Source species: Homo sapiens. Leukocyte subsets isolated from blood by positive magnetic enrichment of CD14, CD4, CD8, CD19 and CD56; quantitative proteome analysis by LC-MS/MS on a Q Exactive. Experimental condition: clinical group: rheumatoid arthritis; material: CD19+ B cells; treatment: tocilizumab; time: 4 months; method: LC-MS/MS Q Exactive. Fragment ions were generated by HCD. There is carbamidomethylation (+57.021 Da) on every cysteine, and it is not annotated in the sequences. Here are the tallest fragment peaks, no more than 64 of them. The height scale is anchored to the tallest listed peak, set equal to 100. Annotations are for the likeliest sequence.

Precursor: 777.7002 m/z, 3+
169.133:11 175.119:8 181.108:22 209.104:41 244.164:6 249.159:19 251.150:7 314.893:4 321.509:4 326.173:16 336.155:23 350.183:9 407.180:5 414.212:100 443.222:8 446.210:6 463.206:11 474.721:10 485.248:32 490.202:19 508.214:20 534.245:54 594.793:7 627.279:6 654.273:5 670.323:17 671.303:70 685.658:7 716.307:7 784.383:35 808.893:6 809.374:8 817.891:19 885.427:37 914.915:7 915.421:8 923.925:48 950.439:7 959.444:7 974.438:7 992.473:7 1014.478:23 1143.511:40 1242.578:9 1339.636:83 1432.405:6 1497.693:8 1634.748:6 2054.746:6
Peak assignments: 175.12 (y1+) | 463.21 (y3+) | 534.25 (y4+) | 671.30 (y5+) | 336.16 (y5++) | 784.38 (y6+) | 885.43 (y7+) | 443.22 (y7++) | 1014.48 (y8+) | 1143.51 (y9+) | 1242.58 (y10+) | 1339.64 (y11+) | 670.32 (y11++) | 1497.69 (y13+) | 1634.75 (y14+) | 817.89 (y14++) | 923.93 (y16++) | 959.44 (y17++) | 414.21 (b3+) | 485.25 (b4+) | 446.21 (b8++) | 594.79 (b11++) | 654.27 (y5-NH3+) | 808.89 (y14-H2O++) | 809.37 (y14-NH3++) | 914.92 (y16-H2O++) | 915.42 (y16-NH3++) | 950.44 (y17-H2O++) | 974.44 (b9-H2O+) | 249.16 (a2+) | 181.11 (HA-CO internal) | 209.10 (HA internal) | 251.15 (LH internal) | 326.17 (PVE internal) | 508.21 (PDHGT internal)
Best candidate: YLHAPDHGTPVEETLHACQR
Certainty: near certain
PTMs: only the fixed ones | Calculated mass: 2330.0862 Da | Mass error: -3.2 ppm | Intensity explained: 89% | Cleavages seen: 15 of 19 | Protein match: Aflatoxin B1 aldehyde reductase member 2 (AKR7A2, O43488) | Location: 139-158 | Taxon: Homo sapiens | Observed mass: 2330.079 Da | Stretches of unproven order: Y1-H3, P5-D6, C18-Q19